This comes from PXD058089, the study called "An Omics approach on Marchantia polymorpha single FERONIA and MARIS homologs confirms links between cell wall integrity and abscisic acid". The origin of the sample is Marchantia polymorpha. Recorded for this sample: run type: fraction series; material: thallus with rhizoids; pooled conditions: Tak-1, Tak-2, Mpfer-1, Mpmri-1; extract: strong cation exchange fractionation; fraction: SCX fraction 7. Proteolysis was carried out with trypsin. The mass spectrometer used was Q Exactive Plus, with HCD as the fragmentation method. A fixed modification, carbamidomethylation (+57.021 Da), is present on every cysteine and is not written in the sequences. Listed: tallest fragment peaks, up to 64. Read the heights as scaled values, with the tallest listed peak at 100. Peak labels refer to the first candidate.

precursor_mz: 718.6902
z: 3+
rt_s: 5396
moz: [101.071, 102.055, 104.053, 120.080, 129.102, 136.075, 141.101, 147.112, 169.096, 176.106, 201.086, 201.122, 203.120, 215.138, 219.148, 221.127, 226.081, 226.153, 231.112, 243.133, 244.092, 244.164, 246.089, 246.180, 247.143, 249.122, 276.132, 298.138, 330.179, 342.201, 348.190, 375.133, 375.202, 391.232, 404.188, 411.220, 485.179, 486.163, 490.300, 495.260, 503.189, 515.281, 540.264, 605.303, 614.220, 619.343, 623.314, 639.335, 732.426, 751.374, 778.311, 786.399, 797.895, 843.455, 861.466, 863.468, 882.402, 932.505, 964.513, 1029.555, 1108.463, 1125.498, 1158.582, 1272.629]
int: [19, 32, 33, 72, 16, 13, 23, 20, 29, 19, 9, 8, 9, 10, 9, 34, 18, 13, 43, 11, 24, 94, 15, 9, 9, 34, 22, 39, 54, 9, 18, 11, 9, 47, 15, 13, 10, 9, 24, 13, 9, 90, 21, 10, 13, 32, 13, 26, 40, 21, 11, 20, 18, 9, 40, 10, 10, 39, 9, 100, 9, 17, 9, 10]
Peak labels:
m/z 147.112: y1 +K
m/z 244.164: y2 +P
m/z 391.232: y3 +F
m/z 490.300: y4 +V
m/z 619.343: y5 +E
m/z 732.426: y6 +I
m/z 861.466: y7 +E
m/z 932.505: y8 +A
m/z 1029.555: y9 +P
m/z 515.281: y9^2+
m/z 1272.629: y11 +NE
m/z 249.122: b2 +FT
m/z 348.190: b3 +V
m/z 495.260: b4 +F
m/z 623.314: b5 +Q
m/z 751.374: b6 +Q
m/z 1125.498: b9 +MNE
m/z 129.102: y1-18
m/z 226.153: y2-18
m/z 843.455: y7-18
m/z 231.112: b2-18
m/z 330.179: b3-18
m/z 605.303: b5-18
m/z 1108.463: b9-17
m/z 221.127: a2
m/z 141.101: PA-28 internal
m/z 169.096: PA internal
m/z 201.086: AE internal
m/z 201.122: TV internal
m/z 215.138: EI-28 internal
m/z 219.148: VF-28 internal
m/z 226.081: NE-18 internal
m/z 243.133: EI internal
m/z 244.092: NE internal
m/z 246.089: MN internal
m/z 247.143: VF internal
m/z 276.132: FQ internal
m/z 298.138: EPA internal
m/z 342.201: IEV internal
m/z 375.133: MNE internal
m/z 375.202: VFQ internal
m/z 404.188: FQQ internal
m/z 411.220: PAEI internal
m/z 503.189: QMNE internal
m/z 540.264: PAEIE internal
m/z 639.335: PAEIEV internal
m/z 101.071: immonium Q
m/z 102.055: immonium E
m/z 104.053: immonium M
m/z 120.080: immonium F
Peptide: FTVFQQMNEPAEIEVFPK [near certain]
Elemental formula: C100H148N22O29S | Precursor mass error: -0.7 ppm | Backbone bonds with an ion: 15 of 17 | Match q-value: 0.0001 | Species: Marchantia polymorpha